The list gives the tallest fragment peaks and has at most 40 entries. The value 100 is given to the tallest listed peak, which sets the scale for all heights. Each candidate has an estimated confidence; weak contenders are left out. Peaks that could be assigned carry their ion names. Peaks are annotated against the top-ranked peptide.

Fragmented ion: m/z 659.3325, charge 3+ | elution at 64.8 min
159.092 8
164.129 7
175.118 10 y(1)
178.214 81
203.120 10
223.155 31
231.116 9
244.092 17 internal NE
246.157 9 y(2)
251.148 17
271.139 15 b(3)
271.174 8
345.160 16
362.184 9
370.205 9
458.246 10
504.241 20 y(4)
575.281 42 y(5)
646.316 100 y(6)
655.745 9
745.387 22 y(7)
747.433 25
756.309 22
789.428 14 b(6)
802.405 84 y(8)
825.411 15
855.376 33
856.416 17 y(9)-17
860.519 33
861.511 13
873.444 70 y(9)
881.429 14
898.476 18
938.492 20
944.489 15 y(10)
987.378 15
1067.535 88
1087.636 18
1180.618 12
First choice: VGNK[+114.0429]YLNEAAGVAAEEAR
Posterior probability: 99%
Other candidates: none
Chemical formula: C83H134N26O30 | Theoretical neutral mass: 1974.9759 Da | Error: -0.1 ppm | Bonds covered: 11 of 17 | Protein: 5'-3' exoribonuclease 1 (XRN1, Q8IZH2) | Location: 365-382 | Protein's organism: Homo sapiens | Precursor neutral mass: 1974.976 Da | Order not fixed by the main ion series: V1-N3, K4-L6, N7-E8

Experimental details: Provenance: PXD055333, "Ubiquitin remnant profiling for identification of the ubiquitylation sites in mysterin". The sample derives from Homo sapiens. HEK293T lysates trypsin-digested; K-ε-GG ubiquitin remnant peptides enriched (PTMScan kit); EASY-nLC 1200 C18 120-min gradient; Orbitrap Fusion Lumos DDA, HCD 30%. Experimental condition: strain: HEK293T; material: cells; genotype: mysterin RING finger mutant (H4014N) overexpression; extract: K-ε-GG ubiquitin remnant peptide enrichment. The peptides come from proteins digested with trypsin. Tandem mass spectra were obtained on Orbitrap Fusion Lumos by means of HCD fragmentation.